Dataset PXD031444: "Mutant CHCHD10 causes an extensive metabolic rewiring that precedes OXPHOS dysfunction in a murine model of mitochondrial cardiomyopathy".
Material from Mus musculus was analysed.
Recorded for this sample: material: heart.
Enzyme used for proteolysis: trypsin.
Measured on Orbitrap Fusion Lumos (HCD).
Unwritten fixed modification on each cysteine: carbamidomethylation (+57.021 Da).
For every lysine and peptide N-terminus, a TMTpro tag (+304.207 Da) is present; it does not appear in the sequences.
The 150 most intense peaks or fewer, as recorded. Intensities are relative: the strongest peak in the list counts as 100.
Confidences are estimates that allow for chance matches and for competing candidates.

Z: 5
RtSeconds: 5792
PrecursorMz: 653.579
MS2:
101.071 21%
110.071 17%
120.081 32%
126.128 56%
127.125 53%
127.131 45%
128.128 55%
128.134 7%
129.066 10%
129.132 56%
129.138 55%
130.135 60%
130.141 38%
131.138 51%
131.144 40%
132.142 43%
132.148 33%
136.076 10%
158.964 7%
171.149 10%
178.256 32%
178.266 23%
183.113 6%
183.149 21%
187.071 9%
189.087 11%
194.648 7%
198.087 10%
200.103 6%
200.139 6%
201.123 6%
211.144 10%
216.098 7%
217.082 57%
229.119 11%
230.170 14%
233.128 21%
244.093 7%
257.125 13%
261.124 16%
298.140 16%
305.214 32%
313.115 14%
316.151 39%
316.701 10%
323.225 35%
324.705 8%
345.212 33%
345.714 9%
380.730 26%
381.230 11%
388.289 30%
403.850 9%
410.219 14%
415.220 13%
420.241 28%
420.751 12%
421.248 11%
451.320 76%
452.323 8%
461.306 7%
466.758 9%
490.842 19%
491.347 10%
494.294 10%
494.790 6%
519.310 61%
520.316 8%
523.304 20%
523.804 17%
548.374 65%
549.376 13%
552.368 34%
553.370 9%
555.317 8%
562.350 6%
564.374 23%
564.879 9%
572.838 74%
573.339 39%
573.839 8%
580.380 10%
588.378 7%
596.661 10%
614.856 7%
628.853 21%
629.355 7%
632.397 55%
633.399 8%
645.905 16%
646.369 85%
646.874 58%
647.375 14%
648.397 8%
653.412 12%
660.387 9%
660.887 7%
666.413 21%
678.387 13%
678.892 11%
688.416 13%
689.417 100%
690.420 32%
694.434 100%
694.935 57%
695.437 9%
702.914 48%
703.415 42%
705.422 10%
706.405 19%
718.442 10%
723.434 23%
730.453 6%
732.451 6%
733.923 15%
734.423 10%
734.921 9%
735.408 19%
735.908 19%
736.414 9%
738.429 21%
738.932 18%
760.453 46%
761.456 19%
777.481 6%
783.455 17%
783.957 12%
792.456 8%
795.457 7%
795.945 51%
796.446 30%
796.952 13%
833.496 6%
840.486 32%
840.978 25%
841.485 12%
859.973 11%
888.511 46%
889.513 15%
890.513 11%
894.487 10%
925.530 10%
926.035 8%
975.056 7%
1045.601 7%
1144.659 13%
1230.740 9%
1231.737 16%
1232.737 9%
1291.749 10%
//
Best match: ERNDLIVFLADQSAPYFKPK
Probability correct: 99%
Runners-up: none in contention
Mods: only the fixed ones
Molecular formula: C133[13C]21H242N30[15N]6O40
Calculated mass: 3262.8536 Da
Matched intensity: 51%
Species: Mus musculus
Order taken from the database: E1-D4, S13-A14
Interpreted peaks: 101.071 -> immonium Q, 120.081 -> immonium F, 126.128 -> reporter, 127.125 -> reporter, 127.131 -> reporter, 128.128 -> reporter, 128.134 -> reporter, 129.132 -> reporter, 129.138 -> reporter, 130.135 -> reporter, 130.141 -> reporter, 131.138 -> reporter, 131.144 -> reporter, 132.142 -> reporter, 132.148 -> reporter, 136.076 -> immonium Y, 305.214 -> tag ion, 410.219 -> b4++, 451.320 -> y1, 452.323 -> y1 isotope, 466.758 -> b5++, 490.842 -> y3++, 491.347 -> y3++ isotope, 523.304 -> b6++, 523.804 -> b6++ isotope, 548.374 -> y2, 549.376 -> y2 isotope, 564.374 -> y4++, 564.879 -> y4++ isotope, 572.838 -> b7++, 573.339 -> b7++ isotope, 573.839 -> b7++ 2nd isotope, 645.905 -> y5++, 646.369 -> b8++, 646.874 -> b8++ isotope, 647.375 -> b8++ 2nd isotope, 694.434 -> y6++, 694.935 -> y6++ isotope, 695.437 -> y6++ 2nd isotope, 702.914 -> b9++, 703.415 -> b9++ isotope, 738.429 -> b10++, 738.932 -> b10++ isotope, 795.945 -> b11++, 796.446 -> b11++ isotope, 796.952 -> b11++ 2nd isotope, 859.973 -> b12++, 894.487 -> b13-H2O++, 1045.601 -> b6, 1144.659 -> b7, 1291.749 -> b8